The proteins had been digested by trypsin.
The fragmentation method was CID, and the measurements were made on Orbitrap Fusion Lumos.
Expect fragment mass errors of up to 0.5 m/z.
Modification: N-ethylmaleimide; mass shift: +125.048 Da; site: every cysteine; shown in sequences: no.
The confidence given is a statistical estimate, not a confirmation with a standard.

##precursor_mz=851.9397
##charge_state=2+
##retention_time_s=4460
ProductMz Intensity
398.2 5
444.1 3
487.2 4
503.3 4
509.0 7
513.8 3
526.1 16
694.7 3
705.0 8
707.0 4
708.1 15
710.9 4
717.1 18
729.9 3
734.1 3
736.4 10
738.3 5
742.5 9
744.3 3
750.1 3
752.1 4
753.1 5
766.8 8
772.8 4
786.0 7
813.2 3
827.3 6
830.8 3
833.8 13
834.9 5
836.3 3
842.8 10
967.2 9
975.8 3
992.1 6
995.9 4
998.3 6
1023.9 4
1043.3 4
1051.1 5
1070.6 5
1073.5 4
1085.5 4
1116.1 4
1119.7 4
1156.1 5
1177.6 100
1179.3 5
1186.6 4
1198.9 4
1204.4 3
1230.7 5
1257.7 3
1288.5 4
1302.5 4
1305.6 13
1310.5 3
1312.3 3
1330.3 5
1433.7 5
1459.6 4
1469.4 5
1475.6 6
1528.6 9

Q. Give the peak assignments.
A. y5 503.3; y7 705.0; y9 967.2; y11 1177.6; y12 1305.6; y13 1433.7; y13^2 717.1; y14^2 766.8; b4 398.2; b5 526.1; b7 736.4; b9 998.3; b10 1085.5; b15 1528.6; y12-NH3 1288.5; a7 or y13-H2O^2 708.1; prec-H2O^2 842.8

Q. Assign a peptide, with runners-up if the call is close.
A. GLVQQPIDFSDGSAIR (99%)

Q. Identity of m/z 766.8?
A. m/z 766.8 is labelled y14^2, which refers to the last 14 residues (VQQPIDFSDGSAIR), charge 2+.

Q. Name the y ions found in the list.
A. y5, y7, y9, y11, y12, y13 and y14.

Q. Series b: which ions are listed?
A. b4, b5, b7, b9, b10 and b15.